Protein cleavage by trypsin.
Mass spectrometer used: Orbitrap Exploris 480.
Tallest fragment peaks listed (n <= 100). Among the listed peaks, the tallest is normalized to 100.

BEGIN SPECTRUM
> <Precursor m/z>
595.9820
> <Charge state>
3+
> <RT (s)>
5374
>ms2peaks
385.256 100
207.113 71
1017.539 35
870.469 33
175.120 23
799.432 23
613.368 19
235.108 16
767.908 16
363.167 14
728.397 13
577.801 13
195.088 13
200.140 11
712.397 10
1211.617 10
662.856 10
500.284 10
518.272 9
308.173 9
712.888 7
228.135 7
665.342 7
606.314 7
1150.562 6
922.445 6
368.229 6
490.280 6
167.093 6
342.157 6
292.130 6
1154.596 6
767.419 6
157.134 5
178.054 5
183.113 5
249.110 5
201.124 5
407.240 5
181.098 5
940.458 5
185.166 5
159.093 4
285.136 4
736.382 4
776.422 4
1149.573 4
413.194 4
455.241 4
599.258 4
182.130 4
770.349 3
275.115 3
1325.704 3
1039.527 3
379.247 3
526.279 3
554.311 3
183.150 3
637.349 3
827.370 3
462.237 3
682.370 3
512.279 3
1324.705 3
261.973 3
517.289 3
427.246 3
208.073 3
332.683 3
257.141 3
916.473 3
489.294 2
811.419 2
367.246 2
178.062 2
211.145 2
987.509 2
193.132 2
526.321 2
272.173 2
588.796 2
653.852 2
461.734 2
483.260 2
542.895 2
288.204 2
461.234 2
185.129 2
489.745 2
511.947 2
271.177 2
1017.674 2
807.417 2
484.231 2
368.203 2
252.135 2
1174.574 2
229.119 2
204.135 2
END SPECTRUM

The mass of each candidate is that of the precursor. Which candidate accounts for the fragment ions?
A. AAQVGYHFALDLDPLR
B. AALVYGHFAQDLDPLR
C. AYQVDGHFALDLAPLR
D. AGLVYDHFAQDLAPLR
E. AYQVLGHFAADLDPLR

(E)
Looking at matched b and y ions, we get 7 for A, 9 for B, 11 for C, 4 for D and 23 for E.

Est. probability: 0.99
Fragment ions: [(385.256, "y3"), (207.113, "a2"), (1017.539, "y9"), (870.469, "y8"), (175.120, "y1"), (799.432, "y7"), (613.368, "y5"), (235.108, "b2"), (767.908, "y14-NH3++"), (363.167, "b3"), (728.397, "y6"), (577.801, "y10++"), (195.088, "int. GH"), (200.140, "int. QV-CO"), (712.397, "y13++"), (1211.617, "y11"), (662.856, "y12++"), (500.284, "y4"), (308.173, "int. LGH"), (228.135, "int. QV"), (606.314, "y11++"), (368.229, "y3-NH3"), (167.093, "int. GH-CO"), (342.157, "int. GHF"), (292.130, "int. YQ"), (1154.596, "y10"), (767.419, "y14-H2O++"), (201.124, "int. DL-CO"), (407.240, "int. VLGH"), (285.136, "int. HF"), (776.422, "y14++"), (413.194, "int. GHFA"), (455.241, "int. LGHF"), (1325.704, "y12 iso1"), (183.150, "int. PL-CO"), (462.237, "b4"), (1324.705, "y12"), (257.141, "int. HF-CO"), (916.473, "b8"), (367.246, "y3-H2O"), (211.145, "int. PL"), (987.509, "b9"), (193.132, "y3++"), (653.852, "y12-H2O++"), (483.260, "y4-NH3"), (288.204, "y2"), (271.177, "y2-NH3"), (229.119, "int. DL")]